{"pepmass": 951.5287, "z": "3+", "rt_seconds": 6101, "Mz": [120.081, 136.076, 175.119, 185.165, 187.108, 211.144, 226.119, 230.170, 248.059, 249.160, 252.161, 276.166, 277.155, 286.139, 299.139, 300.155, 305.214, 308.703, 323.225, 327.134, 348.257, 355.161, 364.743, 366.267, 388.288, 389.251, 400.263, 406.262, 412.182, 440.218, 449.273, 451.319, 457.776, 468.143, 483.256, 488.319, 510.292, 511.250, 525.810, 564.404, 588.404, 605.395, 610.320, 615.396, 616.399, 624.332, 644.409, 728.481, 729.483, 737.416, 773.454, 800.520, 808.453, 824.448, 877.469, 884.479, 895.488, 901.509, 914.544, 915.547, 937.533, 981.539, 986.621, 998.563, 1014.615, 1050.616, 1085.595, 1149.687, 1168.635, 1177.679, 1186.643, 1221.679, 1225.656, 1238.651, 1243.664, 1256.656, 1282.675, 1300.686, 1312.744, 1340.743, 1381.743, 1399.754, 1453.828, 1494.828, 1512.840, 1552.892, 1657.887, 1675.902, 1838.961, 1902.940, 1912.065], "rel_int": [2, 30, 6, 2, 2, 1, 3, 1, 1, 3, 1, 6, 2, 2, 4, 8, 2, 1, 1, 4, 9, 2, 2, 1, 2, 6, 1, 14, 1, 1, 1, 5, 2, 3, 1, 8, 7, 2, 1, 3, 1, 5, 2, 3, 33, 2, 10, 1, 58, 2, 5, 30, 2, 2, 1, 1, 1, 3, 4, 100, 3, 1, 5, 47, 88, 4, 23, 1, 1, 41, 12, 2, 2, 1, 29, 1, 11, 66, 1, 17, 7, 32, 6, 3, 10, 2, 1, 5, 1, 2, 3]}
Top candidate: [TMTpro]-TPLIADVYYIVGGTSPQEGVVITR
Certainty: firm
Mods: a TMTpro tag on the N-terminus | Monoisotopic mass: 2851.5656 Da | Error: -0.5 ppm | Matched intensity: 90% | Protein match: N-acylethanolamine-hydrolyzing acid amidase (Naaa, Q5KTC7) | Residues: 245-268 | Order not shown by the fragments: P2-L3, G19-V20
Fragment assignments: b6 = 915.547, b7 = 1014.615, y13 = 1300.686, b4 = 729.483, y9 = 998.563, b8 = 1177.679, b3 = 616.399, y14 = 1399.754, immonium Y = 136.076, b5 = 800.520, y12 = 1243.664, y10 = 1085.595, b9 = 1340.743, b1 = 406.262, y11 = 1186.643, y13-H2O = 1282.675, y6 = 644.409, y15 = 1512.840, internal-IAD = 300.155, y4 = 488.319, internal-PLIAD = 510.292, y14-H2O = 1381.743, y3 = 389.251, b10 = 1453.828, y2 = 276.166, y1 = 175.119, a7 = 986.621, y7 = 773.454, y16 = 1675.902, internal-YY = 327.134, internal-YY-CO = 299.139, y15-H2O = 1494.828, internal-YI-CO = 249.160, internal-PQ = 226.119, y8 = 901.509, internal-PQE = 355.161, intact tag = 305.214, y12-H2O = 1225.656, b11 = 1552.892, internal-ADV = 286.139, internal-YI = 277.155, internal-PQEGVV = 610.320, internal-PQEGV = 511.250, a8 = 1149.687, internal-PL = 211.144, y11-H2O = 1168.635, internal-PQEG = 412.182, internal-YYI = 440.218, y9-NH3 = 981.539, a3 = 588.404, a9 = 1312.744, y8-NH3 = 884.479, y16-H2O = 1657.887, y17 = 1838.961

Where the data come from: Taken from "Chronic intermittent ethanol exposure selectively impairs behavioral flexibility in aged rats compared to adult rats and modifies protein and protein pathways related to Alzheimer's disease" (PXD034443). Organism(s): Rattus norvegicus. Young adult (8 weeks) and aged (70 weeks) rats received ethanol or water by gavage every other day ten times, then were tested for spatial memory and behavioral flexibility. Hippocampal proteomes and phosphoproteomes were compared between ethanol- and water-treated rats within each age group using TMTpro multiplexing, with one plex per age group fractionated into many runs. Recorded for this sample: material: hippocampus; time: aged (70 weeks old at start); tmt mix: ethanol gavage and water gavage rats; fraction: 11. Proteins were subjected to digestion with trypsin. Spectrometer: Q Exactive HF.